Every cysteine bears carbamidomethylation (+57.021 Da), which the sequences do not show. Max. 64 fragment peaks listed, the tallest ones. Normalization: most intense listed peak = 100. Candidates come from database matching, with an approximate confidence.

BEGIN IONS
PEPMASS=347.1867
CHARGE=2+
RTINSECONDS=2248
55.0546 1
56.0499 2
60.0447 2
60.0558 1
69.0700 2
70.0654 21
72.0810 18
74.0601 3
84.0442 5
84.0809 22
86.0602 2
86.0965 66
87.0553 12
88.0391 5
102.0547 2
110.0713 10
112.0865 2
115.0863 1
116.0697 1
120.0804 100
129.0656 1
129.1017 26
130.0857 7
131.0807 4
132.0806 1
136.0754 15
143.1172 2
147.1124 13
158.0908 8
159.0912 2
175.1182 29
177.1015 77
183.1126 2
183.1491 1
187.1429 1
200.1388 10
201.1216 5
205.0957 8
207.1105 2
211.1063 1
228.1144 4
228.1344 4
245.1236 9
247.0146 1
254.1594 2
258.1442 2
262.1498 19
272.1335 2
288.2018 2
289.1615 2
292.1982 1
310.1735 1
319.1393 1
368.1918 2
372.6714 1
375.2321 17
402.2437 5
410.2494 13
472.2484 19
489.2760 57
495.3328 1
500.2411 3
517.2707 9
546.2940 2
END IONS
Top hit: FGGGTVR (prob. 0.80)
Peak identities:
72.0810	imm(V)
74.0601	imm(T)
112.0865	imm(R-NH3)
120.0804	imm(F)
158.0908	y1-NH3
175.1182	y1
177.1015	a2
183.1126	int. TV-H2O
201.1216	int. TV
205.0957	b2
258.1442	int. GTV
319.1393	b4
375.2321	y3
472.2484	y5-NH3
489.2760	y5
546.2940	y6

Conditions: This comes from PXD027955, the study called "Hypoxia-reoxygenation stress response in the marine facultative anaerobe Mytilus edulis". organism=Mytilus edulis. Experimental condition: material: digestive gland mitochondria; extract: phosphoprotein enrichment; treatment: normoxic control. Protease: trypsin. Instrument | Q Exactive.